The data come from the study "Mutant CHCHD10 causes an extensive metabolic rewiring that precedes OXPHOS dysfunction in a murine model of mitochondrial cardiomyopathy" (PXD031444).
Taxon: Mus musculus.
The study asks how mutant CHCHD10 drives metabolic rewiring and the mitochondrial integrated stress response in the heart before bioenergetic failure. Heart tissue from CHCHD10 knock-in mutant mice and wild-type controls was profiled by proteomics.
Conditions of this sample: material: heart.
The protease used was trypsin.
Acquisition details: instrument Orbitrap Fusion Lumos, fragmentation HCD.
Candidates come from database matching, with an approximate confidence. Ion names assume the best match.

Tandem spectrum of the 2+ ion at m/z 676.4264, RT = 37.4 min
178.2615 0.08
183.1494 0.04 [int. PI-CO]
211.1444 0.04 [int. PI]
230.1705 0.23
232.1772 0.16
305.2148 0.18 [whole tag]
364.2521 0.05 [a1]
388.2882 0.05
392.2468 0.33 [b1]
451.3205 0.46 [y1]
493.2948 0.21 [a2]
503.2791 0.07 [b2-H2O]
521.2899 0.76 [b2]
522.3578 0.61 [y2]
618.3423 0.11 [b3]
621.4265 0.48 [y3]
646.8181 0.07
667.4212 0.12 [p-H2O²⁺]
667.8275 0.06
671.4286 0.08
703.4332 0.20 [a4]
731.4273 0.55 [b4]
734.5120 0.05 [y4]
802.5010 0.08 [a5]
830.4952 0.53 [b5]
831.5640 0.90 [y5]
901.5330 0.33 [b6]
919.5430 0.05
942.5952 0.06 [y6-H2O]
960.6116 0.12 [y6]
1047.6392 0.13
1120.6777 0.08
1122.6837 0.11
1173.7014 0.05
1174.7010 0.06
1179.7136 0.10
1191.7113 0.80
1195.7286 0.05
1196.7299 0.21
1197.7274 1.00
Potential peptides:
1) [+304.2071]-SEPIVAK[+304.2071] [very strong]
Modifications: a TMTpro tag on the N-terminus and a TMTpro tag on K7; Theoretical neutral mass: 1350.8368 Da; Precursor mass error: +1.1 ppm; Share of listed intensity explained: 65%; Source protein: Titin (Ttn, A2ASS6); Position in protein: 21953-21959; Stretches of unproven order: none